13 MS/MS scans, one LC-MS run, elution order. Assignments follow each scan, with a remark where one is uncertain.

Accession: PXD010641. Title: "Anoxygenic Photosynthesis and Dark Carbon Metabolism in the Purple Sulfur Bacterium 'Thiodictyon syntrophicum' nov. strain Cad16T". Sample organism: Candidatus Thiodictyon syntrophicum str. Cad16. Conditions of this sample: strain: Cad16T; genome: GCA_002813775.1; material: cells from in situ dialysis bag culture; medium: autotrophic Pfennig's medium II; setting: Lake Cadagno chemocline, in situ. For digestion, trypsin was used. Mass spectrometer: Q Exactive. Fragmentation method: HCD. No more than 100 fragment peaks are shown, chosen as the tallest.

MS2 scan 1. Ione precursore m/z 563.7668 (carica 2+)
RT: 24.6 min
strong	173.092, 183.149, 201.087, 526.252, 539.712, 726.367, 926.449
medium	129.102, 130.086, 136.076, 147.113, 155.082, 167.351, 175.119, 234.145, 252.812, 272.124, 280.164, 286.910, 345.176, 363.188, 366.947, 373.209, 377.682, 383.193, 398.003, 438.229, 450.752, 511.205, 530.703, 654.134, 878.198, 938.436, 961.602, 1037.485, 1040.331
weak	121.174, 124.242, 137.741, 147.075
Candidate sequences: unidentified

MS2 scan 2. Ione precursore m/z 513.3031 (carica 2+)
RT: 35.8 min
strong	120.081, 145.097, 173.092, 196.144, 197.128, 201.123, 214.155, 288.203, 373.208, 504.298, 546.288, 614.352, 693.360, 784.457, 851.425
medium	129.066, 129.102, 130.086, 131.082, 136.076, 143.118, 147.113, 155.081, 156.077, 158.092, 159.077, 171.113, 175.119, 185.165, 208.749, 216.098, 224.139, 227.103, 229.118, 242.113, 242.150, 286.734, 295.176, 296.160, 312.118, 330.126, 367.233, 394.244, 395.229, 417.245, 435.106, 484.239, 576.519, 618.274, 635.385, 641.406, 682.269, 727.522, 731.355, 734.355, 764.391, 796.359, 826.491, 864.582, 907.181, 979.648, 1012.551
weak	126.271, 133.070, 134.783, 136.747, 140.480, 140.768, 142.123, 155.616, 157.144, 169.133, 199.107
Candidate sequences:
- QIAVLQPEK 0.70
- none of these 0.30
Labelled peaks: 129.102 (y1-H2O) | 130.086 (y1-NH3) | 147.113 (y1) | 214.155 (a2) | 224.139 (b2-H2O) | 242.150 (b2) | 295.176 (b3-H2O) | 296.160 (b3-NH3) | 373.208 (y3) | 394.244 (b4-H2O) | 395.229 (b4-NH3) | 484.239 (y4-NH3) | 504.298 (parent-H2O++) | 614.352 (y5) | 635.385 (b6-H2O) | 784.457 (y7)
Likely also present: TASAFEEIR (2+), giving 173.092 (b2) | 175.119 (y1) | 288.203 (y2) | 417.245 (y3) | 546.288 (y4) | 693.360 (y5) | 764.391 (y6) | 851.425 (y7)

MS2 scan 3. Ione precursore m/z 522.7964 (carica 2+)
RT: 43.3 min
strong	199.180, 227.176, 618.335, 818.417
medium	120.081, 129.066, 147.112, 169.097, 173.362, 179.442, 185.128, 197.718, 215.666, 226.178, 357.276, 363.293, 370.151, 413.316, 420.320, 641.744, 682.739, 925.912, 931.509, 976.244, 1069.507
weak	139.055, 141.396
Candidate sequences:
- ILAEPAFQR 0.55
- none of these 0.45
Labelled peaks: 120.081 (imm(F)) | 169.097 (internal PA) | 185.128 (internal LA) | 199.180 (a2) | 227.176 (b2) | 618.335 (y5) | 818.417 (y7) | 931.509 (y8)

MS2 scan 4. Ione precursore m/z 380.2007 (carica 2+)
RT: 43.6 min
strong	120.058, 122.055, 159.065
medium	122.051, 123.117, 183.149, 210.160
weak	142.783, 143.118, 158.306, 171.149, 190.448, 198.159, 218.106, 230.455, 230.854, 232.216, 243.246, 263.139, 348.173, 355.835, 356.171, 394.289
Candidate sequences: no reliable match

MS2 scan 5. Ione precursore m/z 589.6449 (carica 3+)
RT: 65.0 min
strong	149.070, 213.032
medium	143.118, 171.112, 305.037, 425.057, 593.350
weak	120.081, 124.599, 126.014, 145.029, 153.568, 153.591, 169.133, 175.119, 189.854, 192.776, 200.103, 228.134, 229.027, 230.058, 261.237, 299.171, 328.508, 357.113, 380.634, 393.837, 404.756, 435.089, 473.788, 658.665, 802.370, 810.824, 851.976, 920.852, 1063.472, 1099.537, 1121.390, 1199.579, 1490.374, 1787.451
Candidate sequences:
- GIGAAVVTDQFDPAHLR 0.90
Molecular formula: C78H123N23O24
Labelled peaks: 120.081 (imm(F)) | 143.118 (a2) | 171.112 (b2) | 175.119 (y1) | 228.134 (b3) | 299.171 (b4) | 593.350 (y5) | 1199.579 (y10)

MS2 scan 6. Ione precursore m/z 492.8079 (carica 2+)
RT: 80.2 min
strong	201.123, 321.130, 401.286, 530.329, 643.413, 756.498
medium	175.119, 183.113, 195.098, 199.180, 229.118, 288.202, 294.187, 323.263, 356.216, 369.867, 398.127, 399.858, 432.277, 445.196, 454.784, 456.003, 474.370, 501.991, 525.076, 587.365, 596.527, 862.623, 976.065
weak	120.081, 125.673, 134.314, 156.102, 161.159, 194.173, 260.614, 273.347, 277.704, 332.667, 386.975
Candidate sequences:
- LDILIIER 0.80
- none of these 0.20
Labelled peaks: 175.119 (y1) | 201.123 (a2) | 229.118 (b2) | 356.216 (internal IIE) | 530.329 (y4) | 643.413 (y5) | 756.498 (y6)

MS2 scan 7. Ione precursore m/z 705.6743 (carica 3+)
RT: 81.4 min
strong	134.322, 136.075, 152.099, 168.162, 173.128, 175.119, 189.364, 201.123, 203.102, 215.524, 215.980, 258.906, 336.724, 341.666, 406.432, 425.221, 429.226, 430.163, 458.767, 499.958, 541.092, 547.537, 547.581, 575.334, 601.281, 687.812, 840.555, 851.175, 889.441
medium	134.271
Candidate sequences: no reliable match

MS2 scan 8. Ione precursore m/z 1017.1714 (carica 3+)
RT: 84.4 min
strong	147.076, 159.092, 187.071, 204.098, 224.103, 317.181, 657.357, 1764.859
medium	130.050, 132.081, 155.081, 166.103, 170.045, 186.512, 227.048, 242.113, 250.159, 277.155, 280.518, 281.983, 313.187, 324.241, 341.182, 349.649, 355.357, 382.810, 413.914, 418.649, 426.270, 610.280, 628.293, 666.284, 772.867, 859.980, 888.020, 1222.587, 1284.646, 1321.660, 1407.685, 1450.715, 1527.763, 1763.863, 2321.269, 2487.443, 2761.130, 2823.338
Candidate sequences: no confident match

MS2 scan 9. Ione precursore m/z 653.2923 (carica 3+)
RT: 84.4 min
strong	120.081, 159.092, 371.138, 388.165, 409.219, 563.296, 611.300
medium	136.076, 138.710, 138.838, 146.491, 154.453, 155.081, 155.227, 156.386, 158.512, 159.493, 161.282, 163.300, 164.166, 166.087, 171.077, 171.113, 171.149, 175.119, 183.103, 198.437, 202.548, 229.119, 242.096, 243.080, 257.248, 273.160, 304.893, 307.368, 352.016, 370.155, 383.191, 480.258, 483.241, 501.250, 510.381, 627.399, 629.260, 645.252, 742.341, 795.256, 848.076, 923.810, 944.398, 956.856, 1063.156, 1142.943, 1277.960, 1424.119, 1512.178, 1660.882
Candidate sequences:
- QMQIPGLDM[Oxidation]DAMMAAYR 0.55
- QMQIPGLDMDAM[Oxidation]MAAYR 0.30
The doubt is over which residue is modified.
Labelled peaks under the best match: 136.076 (imm(Y)) | 175.119 (y1) | 242.096 (b2-H2O) | 243.080 (b2-NH3) | 370.155 (b3-H2O) | 371.138 (b3-NH3) | 383.191 (internal PGLD) | 388.165 (b3) | 409.219 (y3) | 480.258 (y4) | 483.241 (b4-H2O) | 501.250 (b4) | 611.300 (y5) | 645.252 (internal PGLDM[Oxidation]D) | 742.341 (y6)

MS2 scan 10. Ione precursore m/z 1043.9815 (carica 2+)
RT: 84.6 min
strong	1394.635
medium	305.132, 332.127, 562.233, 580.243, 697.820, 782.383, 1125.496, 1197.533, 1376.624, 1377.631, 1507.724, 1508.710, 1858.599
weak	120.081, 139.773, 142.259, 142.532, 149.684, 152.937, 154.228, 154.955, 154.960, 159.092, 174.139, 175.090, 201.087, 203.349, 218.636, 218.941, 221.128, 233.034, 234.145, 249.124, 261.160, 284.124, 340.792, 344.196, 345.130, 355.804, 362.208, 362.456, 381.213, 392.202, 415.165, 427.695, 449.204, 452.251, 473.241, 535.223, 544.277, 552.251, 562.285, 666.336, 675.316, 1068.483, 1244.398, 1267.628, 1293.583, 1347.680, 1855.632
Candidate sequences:
- MAETFLPTAGGGGDGWSAFSK 0.90
Molecular formula: C93H135N23O30S
Labelled peaks: 120.081 (imm(F)) | 159.092 (imm(W)) | 175.090 (a2) | 201.087 (internal AE) | 221.128 (internal TF-CO) | 234.145 (y2) | 249.124 (internal TF) | 261.160 (internal FL) | 332.127 (b3) | 344.196 (internal TFL-H2O) | 362.208 (internal TFL) | 381.213 (y3) | 415.165 (b4-H2O) | 449.204 (internal AETF) | 452.251 (y4) | 552.251 (a5) | 562.233 (b5-H2O) | 580.243 (b5) | 675.316 (b6-H2O) | 697.820 (y15++) | 782.383 (y7) | 1068.483 (y11) | 1125.496 (y12) | 1376.624 (y15-H2O) | 1377.631 (y15-H2O 13C) | 1394.635 (y15) | 1507.724 (y16)

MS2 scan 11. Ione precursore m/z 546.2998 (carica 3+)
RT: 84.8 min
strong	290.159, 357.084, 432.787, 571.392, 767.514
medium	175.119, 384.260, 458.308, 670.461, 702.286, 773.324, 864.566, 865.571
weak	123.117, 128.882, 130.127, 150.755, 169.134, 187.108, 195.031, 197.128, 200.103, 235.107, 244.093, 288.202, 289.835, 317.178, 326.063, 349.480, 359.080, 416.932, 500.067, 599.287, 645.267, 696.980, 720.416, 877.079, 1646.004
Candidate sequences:
- AGDAQAMGAPPVLGLLR 0.99
Molecular formula: C71H121N21O21S
Labelled peaks: 169.134 (internal PV-CO) | 175.119 (y1) | 197.128 (internal PV) | 200.103 (internal AQ) | 244.093 (b3) | 288.202 (y2) | 384.260 (y7++) | 432.787 (y8++) | 458.308 (y4) | 571.392 (y5) | 645.267 (b7) | 670.461 (y6) | 702.286 (b8) | 767.514 (y7) | 773.324 (b9) | 864.566 (y8)

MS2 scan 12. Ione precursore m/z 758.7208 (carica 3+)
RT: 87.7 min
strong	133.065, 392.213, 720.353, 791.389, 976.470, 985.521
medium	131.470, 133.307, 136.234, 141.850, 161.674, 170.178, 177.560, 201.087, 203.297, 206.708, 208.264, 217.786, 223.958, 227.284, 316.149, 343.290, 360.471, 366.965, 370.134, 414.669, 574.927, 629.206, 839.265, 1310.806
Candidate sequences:
- AGIDTVLSLDLAEGGAAEAQTSGK 0.60
- none of these 0.40
Labelled peaks: 316.149 (internal DTV) | 392.213 (y4) | 720.353 (y7) | 791.389 (y8) | 976.470 (y11) | 985.521 (b10)

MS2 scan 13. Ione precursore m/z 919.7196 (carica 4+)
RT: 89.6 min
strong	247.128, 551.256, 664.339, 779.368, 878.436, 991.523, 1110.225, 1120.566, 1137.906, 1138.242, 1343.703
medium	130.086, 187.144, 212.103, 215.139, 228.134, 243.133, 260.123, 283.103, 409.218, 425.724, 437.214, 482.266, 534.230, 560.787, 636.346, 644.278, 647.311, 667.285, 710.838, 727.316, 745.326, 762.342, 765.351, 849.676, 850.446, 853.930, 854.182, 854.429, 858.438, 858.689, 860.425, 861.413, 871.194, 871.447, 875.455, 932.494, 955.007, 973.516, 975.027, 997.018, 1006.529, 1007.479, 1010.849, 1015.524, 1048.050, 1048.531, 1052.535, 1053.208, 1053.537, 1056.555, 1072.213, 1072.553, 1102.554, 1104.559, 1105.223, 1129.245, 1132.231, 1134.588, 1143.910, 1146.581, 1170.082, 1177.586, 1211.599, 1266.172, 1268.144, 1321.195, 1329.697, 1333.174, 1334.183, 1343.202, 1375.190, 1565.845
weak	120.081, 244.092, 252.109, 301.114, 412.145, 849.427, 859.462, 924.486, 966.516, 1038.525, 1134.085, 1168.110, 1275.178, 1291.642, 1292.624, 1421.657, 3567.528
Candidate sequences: no reliable match